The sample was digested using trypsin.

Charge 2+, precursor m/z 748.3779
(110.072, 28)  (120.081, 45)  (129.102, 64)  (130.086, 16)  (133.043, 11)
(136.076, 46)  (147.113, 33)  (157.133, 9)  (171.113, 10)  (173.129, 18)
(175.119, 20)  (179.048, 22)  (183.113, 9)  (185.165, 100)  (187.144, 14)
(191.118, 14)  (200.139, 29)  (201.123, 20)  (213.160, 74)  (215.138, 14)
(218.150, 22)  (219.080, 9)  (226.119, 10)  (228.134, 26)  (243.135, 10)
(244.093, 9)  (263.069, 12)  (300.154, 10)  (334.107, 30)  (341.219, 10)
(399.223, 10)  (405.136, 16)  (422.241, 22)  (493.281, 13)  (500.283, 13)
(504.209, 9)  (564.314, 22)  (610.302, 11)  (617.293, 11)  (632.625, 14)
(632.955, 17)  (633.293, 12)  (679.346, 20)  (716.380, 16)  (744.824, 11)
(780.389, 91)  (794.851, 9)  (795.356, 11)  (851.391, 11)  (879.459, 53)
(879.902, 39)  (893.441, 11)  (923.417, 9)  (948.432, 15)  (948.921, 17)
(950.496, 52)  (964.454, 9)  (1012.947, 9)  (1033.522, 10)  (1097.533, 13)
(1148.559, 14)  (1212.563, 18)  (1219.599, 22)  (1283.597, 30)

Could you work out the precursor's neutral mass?
In daltons, 1494.741, from (m/z − 1.00728) × 2.

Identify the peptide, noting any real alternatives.
VLADM[Oxidation]AVTDAAGFAK - very high, 99%

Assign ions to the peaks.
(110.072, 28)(?)  (120.081, 45)(imm F)  (129.102, 64)(y(1)-H2O)  (130.086, 16)(y(1)-NH3)  (133.043, 11)(?)
(136.076, 46)(?)  (147.113, 33)(y(1))  (157.133, 9)(?)  (171.113, 10)(int. AV)  (173.129, 18)(?)
(175.119, 20)(?)  (179.048, 22)(?)  (183.113, 9)(?)  (185.165, 100)(a(2))  (187.144, 14)(?)
(191.118, 14)(?)  (200.139, 29)(y(2)-H2O)  (201.123, 20)(y(2)-NH3)  (213.160, 74)(b(2))  (215.138, 14)(?)
(218.150, 22)(y(2))  (219.080, 9)(int. M[Oxidation]A)  (226.119, 10)(?)  (228.134, 26)(?)  (243.135, 10)(?)
(244.093, 9)(?)  (263.069, 12)(int. DM[Oxidation])  (300.154, 10)(int. LAD)  (334.107, 30)(int. ADM[Oxidation])  (341.219, 10)(?)
(399.223, 10)(b(4))  (405.136, 16)(?)  (422.241, 22)(y(4))  (493.281, 13)(y(5))  (500.283, 13)(?)
(504.209, 9)(?)  (564.314, 22)(y(6))  (610.302, 11)(?)  (617.293, 11)(b(6))  (632.625, 14)(?)
(632.955, 17)(?)  (633.293, 12)(y(13)-H2O^2+)  (679.346, 20)(y(7))  (716.380, 16)(precursor-CH4SO^2+)  (744.824, 11)(?)
(780.389, 91)(y(8))  (794.851, 9)(?)  (795.356, 11)(?)  (851.391, 11)(?)  (879.459, 53)(y(9))
(879.902, 39)(?)  (893.441, 11)(?)  (923.417, 9)(?)  (948.432, 15)(?)  (948.921, 17)(?)
(950.496, 52)(y(10))  (964.454, 9)(?)  (1012.947, 9)(?)  (1033.522, 10)(?)  (1097.533, 13)(y(11))
(1148.559, 14)(y(12)-CH4SO)  (1212.563, 18)(y(12))  (1219.599, 22)(y(13)-CH4SO)  (1283.597, 30)(y(13))

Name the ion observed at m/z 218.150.
Ion: y(2). m/z: 218.150. Corresponds to the last 2 residues (AK), charge 1+.

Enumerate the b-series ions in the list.
b2, b4 and b6.

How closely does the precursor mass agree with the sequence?
Theoretical m/z = 748.3767, thus error = +1.6 ppm.

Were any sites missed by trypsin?
No, none.